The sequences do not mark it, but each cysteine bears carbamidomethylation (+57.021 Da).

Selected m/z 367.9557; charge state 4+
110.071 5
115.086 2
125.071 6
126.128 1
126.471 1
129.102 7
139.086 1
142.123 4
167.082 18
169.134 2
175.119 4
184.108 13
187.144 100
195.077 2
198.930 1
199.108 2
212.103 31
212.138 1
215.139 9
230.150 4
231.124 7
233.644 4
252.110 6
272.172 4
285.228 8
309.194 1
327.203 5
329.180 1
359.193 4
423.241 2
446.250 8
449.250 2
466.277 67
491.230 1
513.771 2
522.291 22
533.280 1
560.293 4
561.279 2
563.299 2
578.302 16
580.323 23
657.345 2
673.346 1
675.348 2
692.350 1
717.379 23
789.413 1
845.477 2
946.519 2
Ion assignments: 175.119 -> y1 | 272.172 -> y2 | 466.277 -> y4 | 233.644 -> y4++ | 580.323 -> y5 | 717.379 -> y6 | 359.193 -> y6++ | 845.477 -> y7 | 423.241 -> y7++ | 946.519 -> y8 | 522.291 -> y9++ | 215.139 -> b2 | 449.250 -> y4-NH3 | 563.299 -> y5-NH3 | 187.144 -> a2 | 184.108 -> internal PN-CO | 199.108 -> internal PT | 212.103 -> internal PN | 212.138 -> internal TK-H2O | 230.150 -> internal TK | 252.110 -> internal HN | 309.194 -> internal PTK-H2O | 327.203 -> internal PTK | 578.302 -> internal PTKHN | 110.071 -> imm(H)
Best hit: TLPNPTKHNPPPR
ID confidence: 0.99
Runners-up: nothing close
PTMs: none
Calculated monoisotopic mass: 1467.7946 Da
Matched intensity: 81%
Bonds covered: 9 of 12
Source protein: ATP citrate synthase (acl2, A0A8S8ZNP2)
Protein's organism: Sordaria macrospora
Observed mass: 1467.794 Da
Stretches of unproven order: T1-L2, P3-N4

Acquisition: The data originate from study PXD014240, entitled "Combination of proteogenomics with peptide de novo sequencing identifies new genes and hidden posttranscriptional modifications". Sample source (organism): Sordaria macrospora. Conditions of this sample: strain: R19027 (wild type); genotype: wild type; genome: PRJNA391581; material: mycelium; time: 7 days; medium: BMM liquid medium; method: trypsin digestion, pH 8. Proteolysis: trypsin.